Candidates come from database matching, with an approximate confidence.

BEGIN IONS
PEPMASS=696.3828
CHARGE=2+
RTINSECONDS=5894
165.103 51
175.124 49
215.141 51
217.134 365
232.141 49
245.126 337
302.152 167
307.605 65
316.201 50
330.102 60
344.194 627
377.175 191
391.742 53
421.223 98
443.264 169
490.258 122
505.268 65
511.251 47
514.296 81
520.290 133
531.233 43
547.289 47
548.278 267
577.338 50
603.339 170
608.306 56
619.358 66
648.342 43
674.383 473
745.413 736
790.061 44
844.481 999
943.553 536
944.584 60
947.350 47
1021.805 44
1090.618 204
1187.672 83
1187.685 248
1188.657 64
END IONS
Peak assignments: 377.18 -> y_3, 490.26 -> y_4, 603.34 -> y_5, 674.38 -> y_6, 745.41 -> y_7, 844.48 -> y_8, 943.55 -> y_9, 1090.62 -> y_10, 1187.67 -> y_11, 302.15 -> b_3, 548.28 -> b_5, 520.29 -> a_5, 217.13 -> int(FP-CO), 245.13 -> int(FP), 344.19 -> int(PFV), 443.26 -> int(PFVV), 514.30 -> int(PFVVA)
Assignment: GFPFVVAALLSDR (0.99)
Chemical formula: C66H102N16O17 | Intensity explained: 80% | Bonds covered: 9 of 12 | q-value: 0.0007 | From protein: 2-oxo-4-hydroxy-4-carboxy-5-ureidoimidazoline decarboxylase (Urad, M0RCU5) | Precursor neutral mass: 1390.751 Da | Specificity: one end was not made by the enzyme | Order taken from the database: G1-F2, S11-R13

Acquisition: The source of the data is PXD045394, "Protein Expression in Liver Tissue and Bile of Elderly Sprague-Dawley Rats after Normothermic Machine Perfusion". The origin of the sample is Rattus norvegicus. Experimental condition: strain: Sprague-Dawley; material: liver tissue. Enzymatic digestion was performed using trypsin. Analysis was carried out on impact II.